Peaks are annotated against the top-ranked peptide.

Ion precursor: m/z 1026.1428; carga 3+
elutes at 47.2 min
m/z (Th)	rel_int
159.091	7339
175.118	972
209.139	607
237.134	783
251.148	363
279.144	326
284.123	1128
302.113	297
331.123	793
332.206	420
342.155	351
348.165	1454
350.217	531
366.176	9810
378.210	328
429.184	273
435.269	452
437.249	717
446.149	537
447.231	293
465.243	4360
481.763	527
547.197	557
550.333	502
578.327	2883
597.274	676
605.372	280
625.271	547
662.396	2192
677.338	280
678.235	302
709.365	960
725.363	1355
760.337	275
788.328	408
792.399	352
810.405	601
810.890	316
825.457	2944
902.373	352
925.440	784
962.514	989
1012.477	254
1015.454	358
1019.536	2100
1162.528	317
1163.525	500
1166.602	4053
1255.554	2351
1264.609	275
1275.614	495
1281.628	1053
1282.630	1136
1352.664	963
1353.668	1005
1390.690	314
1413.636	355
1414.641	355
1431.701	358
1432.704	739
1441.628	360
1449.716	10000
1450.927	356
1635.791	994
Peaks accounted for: 175.118 (y1), 435.269 (y3), 605.372 (y5), 662.396 (y6), 825.457 (y7), 962.514 (y8), 481.763 (y8^2), 1019.536 (y9), 1166.602 (y10), 1281.628 (y11), 1352.664 (y12), 1449.716 (y13), 725.363 (y13^2), 1635.791 (y14), 366.176 (b3), 465.243 (b4), 578.327 (b5), 709.365 (b6), 810.405 (b7), 925.440 (b8), 1012.477 (b9), 1255.554 (b11), 1441.628 (b12), 1264.609 (y11-NH3), 1431.701 (y13-H2O), 1432.704 (y13-NH3), 348.165 (b3-H2O), 447.231 (b4-H2O), 792.399 (b7-H2O), 437.249 (a4), 550.333 (a5), 1413.636 (a12), 209.139 (internal-HV-CO), 237.134 (internal-HV), 251.148 (internal-LH), 284.123 (internal-PAD), 302.113 (internal-DW), 331.123 (internal-DSQ), 342.155 (internal-FGH), 350.217 (internal-LHV), 446.149 (internal-DSQD), 625.271 (internal-PADFGH), 159.091 (Imm-W), 1282.630 (y11 13C), 1353.668 (y12 13C), 1414.641 (a12 13C)
Interpretation: DLHVLMTDSQDWWPADFGHYGGLFIR
Estimated confidence: 99%
Modifications: none; Calculated mass: 3075.4338 Da; Precursor error: -8.8 ppm; Share of listed intensity explained: 91%; Cleavages seen: 20 of 25; Protein: Catalase-peroxidase (katG, A5FD11); Position in protein: 72-97; Measured neutral mass: 3075.407 Da

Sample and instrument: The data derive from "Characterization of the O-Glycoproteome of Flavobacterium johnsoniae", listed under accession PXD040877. Sample from Flavobacterium johnsoniae UW101. Conditions of this sample: strain: UW101; material: soluble fraction; extract: SDS-PAGE gel bands, trypsin digest. Digestion was done with trypsin. Run on Orbitrap Fusion Lumos.